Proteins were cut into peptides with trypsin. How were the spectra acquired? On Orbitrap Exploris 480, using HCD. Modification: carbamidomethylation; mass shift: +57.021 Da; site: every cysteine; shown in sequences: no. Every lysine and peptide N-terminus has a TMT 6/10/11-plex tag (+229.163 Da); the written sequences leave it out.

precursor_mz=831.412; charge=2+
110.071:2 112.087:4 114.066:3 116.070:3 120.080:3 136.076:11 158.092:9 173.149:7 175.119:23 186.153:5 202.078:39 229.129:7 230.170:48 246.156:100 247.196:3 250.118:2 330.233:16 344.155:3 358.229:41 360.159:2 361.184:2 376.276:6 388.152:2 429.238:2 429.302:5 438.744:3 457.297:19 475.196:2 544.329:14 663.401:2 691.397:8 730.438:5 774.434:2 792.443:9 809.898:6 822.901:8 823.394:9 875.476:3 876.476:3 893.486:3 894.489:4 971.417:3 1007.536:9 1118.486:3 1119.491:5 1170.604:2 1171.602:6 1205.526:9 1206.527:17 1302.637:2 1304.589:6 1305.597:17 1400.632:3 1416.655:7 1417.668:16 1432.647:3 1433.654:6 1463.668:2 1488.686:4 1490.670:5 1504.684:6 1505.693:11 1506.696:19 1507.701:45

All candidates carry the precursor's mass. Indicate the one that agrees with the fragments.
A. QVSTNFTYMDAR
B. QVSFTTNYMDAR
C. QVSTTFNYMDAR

QVSFTTNYMDAR, listed as B. Matched b and y fragment ions: 12 for A, 16 for B and 13 for C.

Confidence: firm
Identified fragments: imm R-NH3 at 112.087, imm F at 120.080, imm Y at 136.076, y1-NH3 at 158.092, y1 at 175.119, y2-NH3 at 229.129, whole tag at 230.170, y2 at 246.156, a1 at 330.233, y3-NH3 at 344.155, b1 at 358.229, y3 at 361.184, a2 at 429.302, b2 at 457.297, y4-NH3 at 475.196, b3 at 544.329, a4 at 663.401, b4 at 691.397, b5-H2O at 774.434, b5 at 792.443, prec-NH3(2+) at 822.901, b6-H2O at 875.476, b6-NH3 at 876.476, b6 at 893.486, b6 13C at 894.489, y8 at 971.417, b7 at 1007.536, y9 at 1118.486, b8 at 1170.604, y10 at 1205.526, y11 at 1304.589, b10 at 1416.655